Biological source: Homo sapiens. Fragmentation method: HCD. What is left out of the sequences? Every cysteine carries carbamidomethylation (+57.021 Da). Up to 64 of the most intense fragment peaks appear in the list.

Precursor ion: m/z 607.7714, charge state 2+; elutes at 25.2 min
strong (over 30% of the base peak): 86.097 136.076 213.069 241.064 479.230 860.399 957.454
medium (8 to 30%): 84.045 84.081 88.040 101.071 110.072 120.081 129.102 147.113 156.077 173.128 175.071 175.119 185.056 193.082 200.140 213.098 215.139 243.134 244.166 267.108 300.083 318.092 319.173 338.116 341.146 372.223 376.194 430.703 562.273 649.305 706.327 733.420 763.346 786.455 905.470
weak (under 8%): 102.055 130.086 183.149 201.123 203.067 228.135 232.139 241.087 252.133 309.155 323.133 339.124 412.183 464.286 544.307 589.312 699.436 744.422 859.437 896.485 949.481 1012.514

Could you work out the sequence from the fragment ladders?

Converting the precursor at m/z 607.7714 (2+) to neutral mass gives 1213.528 Da.

From a start of water plus a proton (19.018), the y ions read from the C-terminal end:
y1 175.119: +156.101 = R
y2 232.139: +57.020 = G
y3 319.173: +87.034 = S
y4 376.194: +57.021 = G
y5 562.273: +186.079 = W
y6 649.305: +87.032 = S
y7 706.327: +57.022 = G
y8 763.346: +57.019 = G
y9 860.399: +97.053 = P
y10 957.454: +97.055 = P
The last y ion falls 257.08 short of MH+, which corresponds to a gap (could be C(+57.02) + P, or E + Q, in either order)

Putting the steps together: {257.08}PPGGSWGSGR. This is not a full sequence.

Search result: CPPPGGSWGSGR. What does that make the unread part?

257.08 Da is C(+57.02)P, whose residues add up to 257.083.
Its calculated mass is 1213.530 Da, and the precursor gives 1213.528.

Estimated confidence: 0.99
Peak assignments: [(175.119, "y1"), (232.139, "y2"), (319.173, "y3"), (376.194, "y4"), (562.273, "y5"), (649.305, "y6"), (706.327, "y7"), (763.346, "y8"), (860.399, "y9"), (430.703, "y9^2+"), (957.454, "y10"), (479.230, "y10^2+"), (252.133, "internal PPG"), (309.155, "internal PPGG")]